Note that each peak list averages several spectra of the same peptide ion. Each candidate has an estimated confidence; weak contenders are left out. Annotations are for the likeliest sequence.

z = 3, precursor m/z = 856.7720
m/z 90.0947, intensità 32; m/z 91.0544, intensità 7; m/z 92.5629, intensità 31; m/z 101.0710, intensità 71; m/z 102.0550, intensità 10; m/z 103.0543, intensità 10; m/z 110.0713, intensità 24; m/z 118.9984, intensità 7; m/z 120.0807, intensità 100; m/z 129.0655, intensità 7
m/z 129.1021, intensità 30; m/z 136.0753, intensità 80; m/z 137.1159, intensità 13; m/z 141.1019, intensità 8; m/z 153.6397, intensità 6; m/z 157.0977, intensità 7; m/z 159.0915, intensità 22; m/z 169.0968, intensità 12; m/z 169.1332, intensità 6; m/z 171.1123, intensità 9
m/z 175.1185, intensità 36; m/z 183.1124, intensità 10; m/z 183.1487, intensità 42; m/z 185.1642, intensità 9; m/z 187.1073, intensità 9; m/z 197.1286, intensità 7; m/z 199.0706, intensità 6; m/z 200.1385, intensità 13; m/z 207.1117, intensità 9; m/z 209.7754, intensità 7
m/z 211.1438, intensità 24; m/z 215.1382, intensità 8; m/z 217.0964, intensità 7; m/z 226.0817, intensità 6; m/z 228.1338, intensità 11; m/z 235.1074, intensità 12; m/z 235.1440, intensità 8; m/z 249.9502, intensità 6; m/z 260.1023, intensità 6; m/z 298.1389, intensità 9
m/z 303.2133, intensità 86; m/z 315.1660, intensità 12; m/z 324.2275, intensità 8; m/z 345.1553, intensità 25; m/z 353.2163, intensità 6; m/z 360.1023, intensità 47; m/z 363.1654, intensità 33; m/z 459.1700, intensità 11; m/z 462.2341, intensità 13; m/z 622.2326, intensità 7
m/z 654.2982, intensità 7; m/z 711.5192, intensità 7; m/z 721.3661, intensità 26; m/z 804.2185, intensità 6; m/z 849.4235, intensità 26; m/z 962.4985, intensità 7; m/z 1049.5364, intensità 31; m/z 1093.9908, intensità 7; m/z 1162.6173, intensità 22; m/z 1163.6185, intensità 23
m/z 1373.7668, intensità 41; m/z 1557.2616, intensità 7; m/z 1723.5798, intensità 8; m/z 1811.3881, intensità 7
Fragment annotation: Q immonium 101.0710, E immonium 102.0550, F immonium 120.0807, Y immonium 136.0753, y1 175.1185, int(PI-CO) 183.1487, int(QV-CO) 200.1385, a2 207.1117, int(PI) 211.1438, b2-H2O 217.0964, int(QV) 228.1338, b2 235.1074, y2 303.2133, int(SQV) 315.1660, int(PIL) 324.2275, b3-H2O 345.1553, int(DED) 360.1023, b3 363.1654, int(DEDV) 459.1700, b4 462.2341, y6 721.3661, y7 849.4235, y8 962.4985, y9 1049.5364, y10 1162.6173, y10 M+1 1163.6185
Top hit: FSQVIDEDVYPILSLQSCLDKR
Conf.: 90%
Modifications: none | Calculated mass: 2567.2941 Da | Explained intensity: 65% | Cleavages seen: 10 of 21 | Protein match: Argininosuccinate lyase (argH, P11447) | Position in protein: 413-434 | Taxon: Escherichia coli | Residues whose order the peaks leave open: F1-S2, I5-I12, S17-D20

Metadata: Sample organism: Escherichia coli. Tandem mass spectra were obtained by HCD.